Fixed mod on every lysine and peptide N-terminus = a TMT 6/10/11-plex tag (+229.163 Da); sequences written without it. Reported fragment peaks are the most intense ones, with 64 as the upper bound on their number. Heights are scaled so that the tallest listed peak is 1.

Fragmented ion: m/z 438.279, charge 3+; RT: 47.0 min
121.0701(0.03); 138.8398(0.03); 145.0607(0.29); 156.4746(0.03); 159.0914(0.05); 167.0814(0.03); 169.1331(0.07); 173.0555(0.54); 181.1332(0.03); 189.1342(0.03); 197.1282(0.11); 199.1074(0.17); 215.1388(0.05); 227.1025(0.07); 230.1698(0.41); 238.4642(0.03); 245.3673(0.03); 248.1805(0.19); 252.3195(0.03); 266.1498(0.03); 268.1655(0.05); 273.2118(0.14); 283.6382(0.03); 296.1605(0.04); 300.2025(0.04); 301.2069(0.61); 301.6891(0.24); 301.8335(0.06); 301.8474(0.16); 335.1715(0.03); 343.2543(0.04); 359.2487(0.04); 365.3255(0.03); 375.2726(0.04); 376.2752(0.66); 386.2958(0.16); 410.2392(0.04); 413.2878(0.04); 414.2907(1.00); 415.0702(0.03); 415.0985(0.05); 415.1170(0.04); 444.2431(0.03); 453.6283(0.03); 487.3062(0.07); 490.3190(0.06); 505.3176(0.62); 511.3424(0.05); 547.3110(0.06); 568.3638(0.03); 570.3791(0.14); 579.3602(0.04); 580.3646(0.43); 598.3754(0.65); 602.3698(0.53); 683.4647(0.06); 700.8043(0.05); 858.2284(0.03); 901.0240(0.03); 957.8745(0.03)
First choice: ALPSPIEK
Estimated confidence: more likely than not, 80%
Not ruled out: ALPSIPEK, less likely, 20%
The peaks leave doubt about the order of one residue pair.
Observed mass: 1311.815 Da
Explained peaks (best match): 230.1698 is tag ion, 268.1655 is y5^3, 273.2118 is a1, 301.2069 is b1, 359.2487 is y1-NH3, 376.2752 is y1, 386.2958 is a2, 414.2907 is b2, 487.3062 is y2-H2O, 505.3176 is y2, 511.3424 is b3, 570.3791 is a4, 580.3646 is b4-H2O, 598.3754 is b4

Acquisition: Organism(s): Haliotis discus hannai. Recorded for this sample: run type: fraction series; material: cerebral ganglion; time of day: 00:00 (group D) and 12:00 (group L) mixed in TMT set. The proteins had been digested by trypsin. Instrument = LTQ FT; fragmentation = HCD.